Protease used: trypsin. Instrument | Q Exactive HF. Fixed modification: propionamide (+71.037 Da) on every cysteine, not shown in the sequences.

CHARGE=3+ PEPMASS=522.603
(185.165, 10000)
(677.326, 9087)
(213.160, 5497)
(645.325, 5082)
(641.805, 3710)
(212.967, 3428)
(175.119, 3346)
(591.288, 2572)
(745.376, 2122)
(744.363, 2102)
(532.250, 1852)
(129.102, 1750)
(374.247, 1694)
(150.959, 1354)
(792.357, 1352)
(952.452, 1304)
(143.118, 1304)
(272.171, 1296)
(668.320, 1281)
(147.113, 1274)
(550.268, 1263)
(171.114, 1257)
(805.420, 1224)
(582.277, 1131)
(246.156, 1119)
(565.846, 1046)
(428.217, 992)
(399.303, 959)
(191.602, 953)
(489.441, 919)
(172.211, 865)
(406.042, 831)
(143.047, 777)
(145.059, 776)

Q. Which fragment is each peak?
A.
mz,ion
147.113,y1 +K
374.247,y3 +AR
805.420,y7
952.452,y8 +M(ox)
591.288,y10²⁺ +TQ
641.805,y11²⁺ +T
677.326,y12²⁺ +A
213.160,b2 +VL
129.102,y1-H2O
532.250,y9-NH3²⁺
582.277,y10-H2O²⁺
645.325,y12-CH4SO²⁺
668.320,y12-H2O²⁺
744.363,b7-NH3
185.165,a2

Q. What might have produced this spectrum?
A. VLATTQM(ox)QSTDARK
ID confidence: secure
Could also be: none

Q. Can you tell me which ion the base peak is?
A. That peak, m/z 185.165, is a2: the first 2 residues (VL), charge 1+, minus CO.

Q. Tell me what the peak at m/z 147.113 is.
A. The peak at m/z 147.113 is y1: the last residue (K), charge 1+.